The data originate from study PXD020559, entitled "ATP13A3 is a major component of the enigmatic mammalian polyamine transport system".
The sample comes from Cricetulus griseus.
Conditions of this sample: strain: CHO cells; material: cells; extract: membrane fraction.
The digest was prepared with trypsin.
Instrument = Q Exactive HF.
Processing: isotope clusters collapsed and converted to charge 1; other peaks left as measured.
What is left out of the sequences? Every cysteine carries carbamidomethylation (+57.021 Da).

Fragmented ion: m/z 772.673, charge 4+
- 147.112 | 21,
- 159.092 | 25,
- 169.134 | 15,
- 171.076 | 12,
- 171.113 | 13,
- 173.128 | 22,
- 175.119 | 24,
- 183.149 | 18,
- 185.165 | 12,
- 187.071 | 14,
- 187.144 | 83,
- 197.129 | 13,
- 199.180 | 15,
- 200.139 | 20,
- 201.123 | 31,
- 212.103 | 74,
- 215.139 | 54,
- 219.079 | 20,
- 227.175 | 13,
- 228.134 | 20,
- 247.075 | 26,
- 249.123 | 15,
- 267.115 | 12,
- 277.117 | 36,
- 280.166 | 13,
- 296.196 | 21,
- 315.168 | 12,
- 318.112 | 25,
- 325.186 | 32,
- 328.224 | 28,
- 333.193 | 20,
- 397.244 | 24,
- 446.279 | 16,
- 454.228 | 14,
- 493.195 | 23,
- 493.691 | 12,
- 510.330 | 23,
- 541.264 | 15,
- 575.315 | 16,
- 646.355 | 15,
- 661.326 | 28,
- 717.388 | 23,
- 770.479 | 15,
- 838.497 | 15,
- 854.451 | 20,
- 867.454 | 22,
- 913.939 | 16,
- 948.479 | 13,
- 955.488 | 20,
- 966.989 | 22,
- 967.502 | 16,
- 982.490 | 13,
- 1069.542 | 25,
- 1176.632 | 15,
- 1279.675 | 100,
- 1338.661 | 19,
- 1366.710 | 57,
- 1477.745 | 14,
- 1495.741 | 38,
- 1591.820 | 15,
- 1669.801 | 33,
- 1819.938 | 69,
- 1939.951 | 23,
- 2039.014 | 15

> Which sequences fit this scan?
TILLSIQSLLGEPNIESPLNTHAAELWK (prob. 99%)

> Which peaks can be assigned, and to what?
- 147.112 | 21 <y1>,
- 159.092 | 25 <imm(W)>,
- 169.134 | 15 <?>,
- 171.076 | 12 <?>,
- 171.113 | 13 <int. LG>,
- 173.128 | 22 <int. LS-CO>,
- 175.119 | 24 <?>,
- 183.149 | 18 <?>,
- 185.165 | 12 <?>,
- 187.071 | 14 <int. GE>,
- 187.144 | 83 <a2>,
- 197.129 | 13 <b2-H2O>,
- 199.180 | 15 <int. IL-CO>,
- 200.139 | 20 <int. NI-CO>,
- 201.123 | 31 <int. LS>,
- 212.103 | 74 <int. PN>,
- 215.139 | 54 <b2>,
- 219.079 | 20 <?>,
- 227.175 | 13 <int. IL>,
- 228.134 | 20 <int. NI>,
- 247.075 | 26 <?>,
- 249.123 | 15 <?>,
- 267.115 | 12 <?>,
- 277.117 | 36 <?>,
- 280.166 | 13 <?>,
- 296.196 | 21 <?>,
- 315.168 | 12 <y5-NH3^2>,
- 318.112 | 25 <?>,
- 325.186 | 32 <int. PNI>,
- 328.224 | 28 <b3>,
- 333.193 | 20 <y2>,
- 397.244 | 24 <?>,
- 446.279 | 16 <y3>,
- 454.228 | 14 <int. EPNI>,
- 493.195 | 23 <?>,
- 493.691 | 12 <?>,
- 510.330 | 23 <b5-H2O>,
- 541.264 | 15 <int. PNIES>,
- 575.315 | 16 <y4>,
- 646.355 | 15 <y5>,
- 661.326 | 28 <?>,
- 717.388 | 23 <y6>,
- 770.479 | 15 <?>,
- 838.497 | 15 <b8-H2O>,
- 854.451 | 20 <y7>,
- 867.454 | 22 <?>,
- 913.939 | 16 <?>,
- 948.479 | 13 <?>,
- 955.488 | 20 <y8>,
- 966.989 | 22 <?>,
- 967.502 | 16 <?>,
- 982.490 | 13 <?>,
- 1069.542 | 25 <y9>,
- 1176.632 | 15 <?>,
- 1279.675 | 100 <y11>,
- 1338.661 | 19 <?>,
- 1366.710 | 57 <y12>,
- 1477.745 | 14 <y13-H2O>,
- 1495.741 | 38 <y13>,
- 1591.820 | 15 <y14-NH3>,
- 1669.801 | 33 <?>,
- 1819.938 | 69 <y16>,
- 1939.951 | 23 <?>,
- 2039.014 | 15 <?>

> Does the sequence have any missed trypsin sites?
There are none.

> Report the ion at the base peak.
m/z 1279.675 is identified as y11, representing the last 11 residues (PLNTHAAELWK), charge 1+.